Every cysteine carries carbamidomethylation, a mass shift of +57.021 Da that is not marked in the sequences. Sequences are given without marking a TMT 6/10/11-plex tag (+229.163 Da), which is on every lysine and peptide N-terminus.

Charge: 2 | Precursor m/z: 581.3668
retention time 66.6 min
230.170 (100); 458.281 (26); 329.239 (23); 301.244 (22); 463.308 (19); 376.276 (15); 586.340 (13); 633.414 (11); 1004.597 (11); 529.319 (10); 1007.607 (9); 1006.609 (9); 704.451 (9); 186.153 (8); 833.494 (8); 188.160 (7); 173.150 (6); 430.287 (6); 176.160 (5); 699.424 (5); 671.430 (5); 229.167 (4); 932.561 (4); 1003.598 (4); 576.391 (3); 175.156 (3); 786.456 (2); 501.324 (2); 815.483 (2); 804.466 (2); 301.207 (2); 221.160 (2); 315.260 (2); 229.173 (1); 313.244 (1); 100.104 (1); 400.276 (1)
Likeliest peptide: VEAGLSK
Assignment confidence: very high, 99%
Molecular formula: C46[13C]8H94N10[15N]2O15
Calculated monoisotopic mass: 1160.7171 Da
Explained intensity: 77%
Cleavages seen: 6 of 6
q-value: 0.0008
Precursor neutral mass: 1160.719 Da
Stretches of unproven order: none
What each peak is:
* 376.276 = y1
* 463.308 = y2
* 576.391 = y3
* 633.414 = y4
* 704.451 = y5
* 833.494 = y6
* 329.239 = b1
* 458.281 = b2
* 529.319 = b3
* 586.340 = b4
* 699.424 = b5
* 786.456 = b6
* 815.483 = y6-H2O
* 301.244 = a1
* 430.287 = a2
* 501.324 = a3
* 671.430 = a5
* 230.170 = cleaved tag

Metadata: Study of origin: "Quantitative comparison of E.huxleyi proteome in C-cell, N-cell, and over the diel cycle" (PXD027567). The sample was prepared from Emiliania huxleyi. Peptides were generated by digestion with trypsin. How were the spectra acquired? On Q Exactive HF, using HCD.